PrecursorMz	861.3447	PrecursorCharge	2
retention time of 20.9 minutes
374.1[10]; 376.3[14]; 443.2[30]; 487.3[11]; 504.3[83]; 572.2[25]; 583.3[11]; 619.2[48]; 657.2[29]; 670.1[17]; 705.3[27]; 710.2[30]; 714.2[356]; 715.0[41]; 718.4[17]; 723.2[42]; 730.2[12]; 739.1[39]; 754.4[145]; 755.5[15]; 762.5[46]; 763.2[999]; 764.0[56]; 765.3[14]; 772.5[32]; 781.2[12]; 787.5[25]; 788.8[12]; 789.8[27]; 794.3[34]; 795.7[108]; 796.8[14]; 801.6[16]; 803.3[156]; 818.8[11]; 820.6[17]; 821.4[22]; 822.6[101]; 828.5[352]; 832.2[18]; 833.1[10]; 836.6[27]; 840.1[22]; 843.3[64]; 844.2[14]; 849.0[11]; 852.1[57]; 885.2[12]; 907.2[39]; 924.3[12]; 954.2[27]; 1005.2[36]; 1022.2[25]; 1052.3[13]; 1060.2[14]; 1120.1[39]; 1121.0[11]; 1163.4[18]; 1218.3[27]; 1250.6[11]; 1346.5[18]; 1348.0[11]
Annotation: 504.3 (y2), 619.2 (y3), 1218.3 (b8), 787.5 (y5-98), 1250.6 (y8-98), 443.2 (b3-98), 572.2 (b4-98), 1005.2 (b7-98)
Candidate peptides: {"[TMT6plex]-SGS[Phospho]ES[Phospho]S[Phospho]VDQK[TMT6plex]": "80%", "[TMT6plex]-S[Phospho]GSES[Phospho]S[Phospho]VDQK[TMT6plex]": "5%"}
The site of the modification is ambiguous.
Source protein: Serine/arginine repetitive matrix protein 2 (SRRM2, Q9UQ35) | Organism: Homo sapiens | Precursor neutral mass: 1720.675 Da

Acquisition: Derived from Homo sapiens. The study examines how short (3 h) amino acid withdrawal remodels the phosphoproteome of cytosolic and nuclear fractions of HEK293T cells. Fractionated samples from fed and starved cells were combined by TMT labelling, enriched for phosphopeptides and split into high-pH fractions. The sample: strain: HEK293T; material: cells; extract: phosphopeptide enrichment (Fe-NTA); fraction: 1. The sample was digested using trypsin. How were the spectra acquired? On Orbitrap Fusion Lumos, using CID. Fragment masses are of low resolution, good to about 0.5 m/z.